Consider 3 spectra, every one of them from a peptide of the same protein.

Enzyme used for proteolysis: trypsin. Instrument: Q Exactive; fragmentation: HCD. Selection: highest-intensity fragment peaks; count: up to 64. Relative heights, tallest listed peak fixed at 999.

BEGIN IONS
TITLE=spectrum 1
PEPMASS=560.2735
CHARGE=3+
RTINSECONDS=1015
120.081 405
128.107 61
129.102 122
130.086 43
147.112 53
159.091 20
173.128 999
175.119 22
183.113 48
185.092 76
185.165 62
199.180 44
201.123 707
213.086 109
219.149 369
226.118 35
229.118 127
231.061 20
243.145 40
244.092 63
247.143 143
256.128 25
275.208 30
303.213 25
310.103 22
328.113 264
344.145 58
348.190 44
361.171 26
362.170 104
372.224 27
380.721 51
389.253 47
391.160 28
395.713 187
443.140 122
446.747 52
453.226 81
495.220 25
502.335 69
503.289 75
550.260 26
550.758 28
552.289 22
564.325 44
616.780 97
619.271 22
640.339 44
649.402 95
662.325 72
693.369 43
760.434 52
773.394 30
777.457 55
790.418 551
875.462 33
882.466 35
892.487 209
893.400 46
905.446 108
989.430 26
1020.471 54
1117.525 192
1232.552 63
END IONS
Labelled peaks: 147.112 = y1+ +K, 303.213 = y2+ +R, 564.325 = y4+ +NF, 693.369 = y5+ +E, 790.418 = y6+ +P, 395.713 = y6++, 905.446 = y7+ +D, 453.226 = y7++, 1020.471 = y8+ +D, 1117.525 = y9+ +P, 1232.552 = y10+ +D, 616.780 = y10++, 201.123 = b2+ +TV, 348.190 = b3+ +F, 129.102 = y1-H2O+, 130.086 = y1-NH3+, 773.394 = y6-NH3+, 550.260 = y9-H2O++, 550.758 = y9-NH3++, 183.113 = b2-H2O+, 173.128 = a2+, 185.092 = int DP-CO, 213.086 = int DP, 219.149 = int VF-CO, 231.061 = int DD, 244.092 = int EN, 247.143 = int VF, 328.113 = int DPD, 362.170 = int FVD, 391.160 = int ENF, 443.140 = int DPDD, 120.081 = immonium F
Possible sequences:
#1 TVFVDPDDPENFRK | 99%

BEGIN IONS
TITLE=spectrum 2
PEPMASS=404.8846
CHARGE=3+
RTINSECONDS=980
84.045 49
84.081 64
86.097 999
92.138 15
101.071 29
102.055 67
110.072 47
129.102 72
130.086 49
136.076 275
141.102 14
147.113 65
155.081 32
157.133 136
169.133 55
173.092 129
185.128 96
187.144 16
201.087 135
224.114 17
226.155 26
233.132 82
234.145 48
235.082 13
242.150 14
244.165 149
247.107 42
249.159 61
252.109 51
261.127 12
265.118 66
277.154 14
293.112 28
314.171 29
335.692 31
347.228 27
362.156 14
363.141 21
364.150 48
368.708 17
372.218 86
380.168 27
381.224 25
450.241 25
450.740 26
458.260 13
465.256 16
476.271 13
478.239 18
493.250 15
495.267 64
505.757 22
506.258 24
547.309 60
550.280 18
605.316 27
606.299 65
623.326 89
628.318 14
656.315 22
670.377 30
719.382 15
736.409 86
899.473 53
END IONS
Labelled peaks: 147.113 = y1+ +K, 244.165 = y2+ +P, 381.224 = y3+ +H, 495.267 = y4+ +N, 623.326 = y5+ +Q, 736.409 = y6+ +L, 368.708 = y6++, 899.473 = y7+ +Y, 450.241 = y7++, 550.280 = y9++ +AE, 185.128 = b2+ +IA, 314.171 = b3+ +E, 129.102 = y1-H2O+, 130.086 = y1-NH3+, 226.155 = y2-H2O+, 478.239 = y4-NH3+, 606.299 = y5-NH3+, 719.382 = y6-NH3+, 505.757 = y8-H2O++, 157.133 = a2+, 173.092 = int AE-CO, 201.087 = int AE, 224.114 = int NH-CO, 242.150 = int LQ, 249.159 = int YL-CO, 252.109 = int NH, 265.118 = int EY-CO, 277.154 = int YL, 293.112 = int EY, 364.150 = int AEY, 380.168 = int QNH, 493.250 = int LQNH, 84.045 = immonium E-H2O, 84.081 = immonium K-NH3, 86.097 = immonium L/I, 101.071 = immonium Q, 102.055 = immonium E, 110.072 = immonium H, 136.076 = immonium Y, 450.740 = y7++ isotope, 506.258 = y8-H2O++ isotope
Possible sequences:
#1 IAEYLQNHPK | 99%

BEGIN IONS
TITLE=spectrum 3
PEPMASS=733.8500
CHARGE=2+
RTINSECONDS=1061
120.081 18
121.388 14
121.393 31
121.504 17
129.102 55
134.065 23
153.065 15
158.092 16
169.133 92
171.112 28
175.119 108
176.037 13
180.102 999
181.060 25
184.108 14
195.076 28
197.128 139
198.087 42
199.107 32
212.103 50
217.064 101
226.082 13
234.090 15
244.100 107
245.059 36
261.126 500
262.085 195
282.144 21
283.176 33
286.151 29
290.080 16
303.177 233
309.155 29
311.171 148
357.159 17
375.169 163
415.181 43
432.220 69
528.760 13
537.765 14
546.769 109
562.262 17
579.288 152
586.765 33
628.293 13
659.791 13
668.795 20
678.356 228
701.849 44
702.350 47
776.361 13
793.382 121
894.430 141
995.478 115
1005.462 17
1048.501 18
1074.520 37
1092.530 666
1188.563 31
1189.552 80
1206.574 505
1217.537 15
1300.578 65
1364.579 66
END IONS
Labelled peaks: 175.119 = y1+ +R, 303.177 = y2+ +Q, 432.220 = y3+ +E, 579.288 = y4+ +F, 678.356 = y5+ +V, 793.382 = y6+ +D, 894.430 = y7+ +T, 995.478 = y8+ +T, 1092.530 = y9+ +P, 546.769 = y9++, 1206.574 = y10+ +N, 261.126 = b2+ +IM[+15.9949], 375.169 = b3+ +N, 158.092 = y1-NH3+, 286.151 = y2-NH3+, 562.262 = y4-NH3+, 776.361 = y6-NH3+, 1074.520 = y9-H2O+, 537.765 = y9-H2O++, 1188.563 = y10-H2O+, 1189.552 = y10-NH3+, 668.795 = y11-NH3++, 197.128 = b2-CH4SO+, 311.171 = b3-CH4SO+, 357.159 = b3-H2O+, 701.849 = prec-CH4SO++, 171.112 = int PT-CO, 184.108 = int NP-CO, 199.107 = int PT, 212.103 = int NP, 234.090 = int M[+15.9949]N-CO, 262.085 = int M[+15.9949]N, 415.181 = int PTTD, 120.081 = immonium F, 702.350 = prec-CH4SO++ isotope
Possible sequences:
#1 IM[+15.9949]NPTTDVFEQR | 99%

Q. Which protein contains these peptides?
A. O-acetylhomoserine/O-acetylserine sulfhydrylase (Cthe_1842, A3DGI4, Acetivibrio thermocellus).

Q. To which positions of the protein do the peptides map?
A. IMNPTTDVFEQR (60-71), TVFVDPDDPENFRK (130-143), IAEYLQNHPK (305-314).

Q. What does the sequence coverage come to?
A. Coverage: 36 of 430 residues, 8%.